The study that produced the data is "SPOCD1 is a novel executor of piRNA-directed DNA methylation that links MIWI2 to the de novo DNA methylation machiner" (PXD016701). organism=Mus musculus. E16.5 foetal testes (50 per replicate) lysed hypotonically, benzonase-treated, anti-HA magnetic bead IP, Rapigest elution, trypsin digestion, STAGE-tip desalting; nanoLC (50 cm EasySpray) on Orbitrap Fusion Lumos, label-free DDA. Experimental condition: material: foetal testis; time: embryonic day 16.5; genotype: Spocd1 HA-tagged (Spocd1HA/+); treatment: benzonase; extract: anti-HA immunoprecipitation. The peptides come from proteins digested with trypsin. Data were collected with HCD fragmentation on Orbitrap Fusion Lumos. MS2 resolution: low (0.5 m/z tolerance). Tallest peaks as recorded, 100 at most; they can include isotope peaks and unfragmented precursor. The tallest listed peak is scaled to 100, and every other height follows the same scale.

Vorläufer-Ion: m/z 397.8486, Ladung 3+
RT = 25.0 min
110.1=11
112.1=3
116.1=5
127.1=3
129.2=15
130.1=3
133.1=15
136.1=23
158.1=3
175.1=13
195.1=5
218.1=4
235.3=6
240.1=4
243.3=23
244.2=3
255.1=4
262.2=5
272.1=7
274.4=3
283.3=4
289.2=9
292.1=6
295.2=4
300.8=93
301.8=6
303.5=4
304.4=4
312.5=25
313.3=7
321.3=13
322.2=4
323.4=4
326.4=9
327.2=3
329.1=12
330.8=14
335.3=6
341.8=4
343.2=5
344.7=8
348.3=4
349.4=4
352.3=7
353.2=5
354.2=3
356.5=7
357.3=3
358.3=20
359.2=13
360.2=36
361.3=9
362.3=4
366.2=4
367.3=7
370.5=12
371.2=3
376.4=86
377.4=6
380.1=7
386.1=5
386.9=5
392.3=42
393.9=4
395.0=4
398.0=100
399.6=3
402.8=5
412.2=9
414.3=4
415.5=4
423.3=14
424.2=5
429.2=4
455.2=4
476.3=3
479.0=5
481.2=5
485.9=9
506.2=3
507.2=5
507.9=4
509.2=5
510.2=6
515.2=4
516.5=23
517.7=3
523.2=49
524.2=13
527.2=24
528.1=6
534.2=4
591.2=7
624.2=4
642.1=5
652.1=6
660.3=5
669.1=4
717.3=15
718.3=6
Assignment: C(cam)GEKGHYANR
ID confidence: almost certain, 99%
Molecular formula: C48H74N18O16S | Precursor mass error: -0.9 ppm | Bond coverage: 8 of 9 | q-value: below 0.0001 | Source protein: Cleavage and polyadenylation specificity factor subunit 4 (Cpsf4, Q8BQZ5) | Location: 190-199 | Measured neutral mass: 1190.524 Da | Order taken from the database: G2-E3
Peak assignments: 110.1 -> Imm-H; 133.1 -> a1; 136.1 -> Imm-Y; 175.1 -> y1; 289.2 -> y2; 329.1 -> b3-H2O; 330.8 -> y5++; 344.7 -> y9+++; 360.2 -> y3; 361.3 -> y3 isotope; 423.3 -> y7++; 516.5 -> y9++; 523.2 -> y4; 524.2 -> y4 isotope; 660.3 -> y5; 669.1 -> b6; 717.3 -> y6; 718.3 -> y6 isotope